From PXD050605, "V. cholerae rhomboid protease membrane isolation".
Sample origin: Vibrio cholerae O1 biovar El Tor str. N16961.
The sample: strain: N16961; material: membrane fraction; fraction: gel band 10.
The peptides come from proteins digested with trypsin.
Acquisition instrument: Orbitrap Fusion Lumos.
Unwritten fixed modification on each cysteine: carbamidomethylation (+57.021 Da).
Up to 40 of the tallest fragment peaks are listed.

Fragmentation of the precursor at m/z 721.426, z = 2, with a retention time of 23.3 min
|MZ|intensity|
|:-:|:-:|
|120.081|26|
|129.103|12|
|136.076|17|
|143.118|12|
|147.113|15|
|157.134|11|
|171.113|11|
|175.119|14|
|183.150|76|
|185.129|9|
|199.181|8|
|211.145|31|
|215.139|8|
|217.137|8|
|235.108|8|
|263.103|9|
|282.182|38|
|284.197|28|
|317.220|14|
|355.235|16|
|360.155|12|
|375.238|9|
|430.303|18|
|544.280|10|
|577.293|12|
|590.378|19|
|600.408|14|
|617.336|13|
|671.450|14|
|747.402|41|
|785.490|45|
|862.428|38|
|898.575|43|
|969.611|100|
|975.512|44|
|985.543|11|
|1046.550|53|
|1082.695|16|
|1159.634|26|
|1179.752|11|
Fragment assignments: 969.61 = y10, 183.15 = internal PI-CO, 785.49 = y8, 898.58 = y9, 282.18 = internal PIA, 211.15 = internal PI, 120.08 = imm(F), 590.38 = y12 2+, 430.30 = y4, 1082.70 = y11, 355.24 = internal AGII, 147.11 = y1, 317.22 = y3, 671.45 = y7, 600.41 = y6, 129.10 = y1-H2O, 360.16 = b3, 157.13 = internal IA-CO, 1179.75 = y12, 544.28 = b5, 185.13 = internal IA, 263.10 = b2, 235.11 = a2
First choice: FDPIAINAGIIGIK, 99%
Modified residues: none; Elemental formula: C68H112N16O18; Calculated mass: 1440.8341 Da; Explained intensity: 62%; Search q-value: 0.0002; Source protein: Succinylglutamate desuccinylase/Aspartoacylase catalytic domain-containing protein (VC_2282, Q9KPT0); Location: 220-233; Observed mass: 1440.837 Da; Stretches of unproven order: F1-D2, G9-I10, G12-I13
Probably co-isolated: GIILALDGLSDTVR, 2+, precursor 721.91. Ions: 171.11 = b2, 175.12 = y1, 284.20 = b3, 375.24 = y3, 577.29 = y5, 747.40 = y7, 862.43 = y8, 975.51 = y9, 1046.55 = y10, 1159.63 = y11